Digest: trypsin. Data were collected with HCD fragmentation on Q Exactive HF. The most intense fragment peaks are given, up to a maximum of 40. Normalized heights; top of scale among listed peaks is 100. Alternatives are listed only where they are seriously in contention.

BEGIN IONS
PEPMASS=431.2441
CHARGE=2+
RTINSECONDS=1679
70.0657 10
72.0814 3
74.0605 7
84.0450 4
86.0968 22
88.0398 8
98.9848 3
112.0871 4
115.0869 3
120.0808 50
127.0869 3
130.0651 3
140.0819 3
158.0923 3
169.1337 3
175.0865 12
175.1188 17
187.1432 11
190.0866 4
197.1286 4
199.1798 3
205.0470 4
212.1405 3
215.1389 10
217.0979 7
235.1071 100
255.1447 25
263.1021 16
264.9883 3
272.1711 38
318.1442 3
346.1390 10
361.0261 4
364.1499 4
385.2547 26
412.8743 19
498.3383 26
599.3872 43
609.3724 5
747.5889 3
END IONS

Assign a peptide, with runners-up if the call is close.
DFTLIPR - 99%

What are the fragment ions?
235.1071 [a2], 120.0808 [immonium F], 599.3872 [y5], 272.1711 [y2], 498.3383 [y4], 385.2547 [y3], 255.1447 [y2-NH3], 86.0968 [immonium L/I], 175.1188 [y1], 263.1021 [b2], 187.1432 [int. TL-CO], 70.0657 [immonium P], 346.1390 [b3-H2O], 215.1389 [int. TL], 88.0398 [a1], 74.0605 [immonium T], 364.1499 [b3], 112.0871 [immonium R-NH3], 197.1286 [int. TL-H2O], 158.0923 [y1-NH3]

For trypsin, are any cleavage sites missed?
Zero.

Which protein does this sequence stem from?
Cell division control protein 53 (CDC53, Q12018), residues 321 to 327.